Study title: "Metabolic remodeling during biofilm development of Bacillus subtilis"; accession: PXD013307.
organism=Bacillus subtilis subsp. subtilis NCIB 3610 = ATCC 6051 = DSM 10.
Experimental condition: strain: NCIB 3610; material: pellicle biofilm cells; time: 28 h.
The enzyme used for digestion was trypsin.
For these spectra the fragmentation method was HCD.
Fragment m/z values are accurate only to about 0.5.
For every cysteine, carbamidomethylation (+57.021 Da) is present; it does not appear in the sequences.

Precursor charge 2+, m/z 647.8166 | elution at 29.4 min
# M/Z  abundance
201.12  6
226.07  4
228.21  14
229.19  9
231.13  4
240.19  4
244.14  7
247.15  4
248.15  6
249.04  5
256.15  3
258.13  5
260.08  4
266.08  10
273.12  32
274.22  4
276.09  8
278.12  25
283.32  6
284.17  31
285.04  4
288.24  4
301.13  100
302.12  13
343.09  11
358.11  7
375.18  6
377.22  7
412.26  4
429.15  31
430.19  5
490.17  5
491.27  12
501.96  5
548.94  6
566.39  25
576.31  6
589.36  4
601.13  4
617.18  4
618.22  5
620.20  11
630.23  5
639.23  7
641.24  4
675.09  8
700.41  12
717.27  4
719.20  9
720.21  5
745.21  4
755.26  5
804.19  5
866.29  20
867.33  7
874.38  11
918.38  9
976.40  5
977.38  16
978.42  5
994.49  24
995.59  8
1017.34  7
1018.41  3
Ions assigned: y_2+ +MK = 278.12; y_3+ +V = 377.22; y_4+ +N = 491.27; y_5+ +E = 620.20; y_6+ +V = 719.20; y_7+ +F = 866.29; y_8+ +Q = 994.49; y_9++ +H = 566.39; b_2+ +YH = 301.13; b_3+ +Q = 429.15; b_4+ +F = 576.31; b_7+ +VEN = 918.38; y_2-H2O+ = 260.08; y_8-H2O+ = 976.40; y_8-NH3+ = 977.38; b_3-NH3+ = 412.26; a_2+ = 273.12; b_3+ iso1 = 430.19; y_6+ iso1 = 720.21; y_7+ iso1 = 867.33; y_8-NH3+ iso1 = 978.42; y_8+ iso1 = 995.59
Putative IDs:
  YHQFVENVMK | almost certain, 99%
Mods: none
Formula: C59H87N15O16S
Monoisotopic mass: 1293.6176 Da
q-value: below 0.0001
Taxon: Bacillus subtilis
Measured neutral mass: 1293.619 Da